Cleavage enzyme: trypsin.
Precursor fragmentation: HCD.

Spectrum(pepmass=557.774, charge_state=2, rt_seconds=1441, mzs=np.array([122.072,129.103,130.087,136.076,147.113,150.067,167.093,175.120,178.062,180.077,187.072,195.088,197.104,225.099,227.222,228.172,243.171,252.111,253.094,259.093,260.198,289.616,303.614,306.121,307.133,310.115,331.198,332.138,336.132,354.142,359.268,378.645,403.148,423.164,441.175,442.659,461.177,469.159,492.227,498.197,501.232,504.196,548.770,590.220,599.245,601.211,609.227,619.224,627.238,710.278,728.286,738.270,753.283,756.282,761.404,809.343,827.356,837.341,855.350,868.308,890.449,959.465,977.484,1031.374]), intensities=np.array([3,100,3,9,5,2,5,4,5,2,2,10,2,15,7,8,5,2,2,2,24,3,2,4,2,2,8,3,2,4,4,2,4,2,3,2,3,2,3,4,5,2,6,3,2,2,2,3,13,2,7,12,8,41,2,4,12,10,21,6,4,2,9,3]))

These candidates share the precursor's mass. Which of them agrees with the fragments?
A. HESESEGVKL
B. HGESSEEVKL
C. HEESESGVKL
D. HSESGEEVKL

D

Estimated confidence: 0.99
Annotation: 187.072 internal-GE; 197.104 a2; 225.099 b2; 228.172 internal-VK; 243.171 y2-NH3; 259.093 internal-EE; 260.198 y2; 336.132 b3-H2O; 354.142 b3; 359.268 y3; 378.645 b7++; 403.148 internal-ESGE; 423.164 b4-H2O; 441.175 b4; 492.227 b9++; 498.197 b5; 548.770 parent-H2O++; 599.245 a6; 609.227 b6-H2O; 627.238 b6; 728.286 a7; 738.270 b7-H2O; 756.282 b7; 761.404 y7; 827.356 a8; 837.341 b8-H2O; 855.350 b8; 890.449 y8; 959.465 y9-H2O; 977.484 y9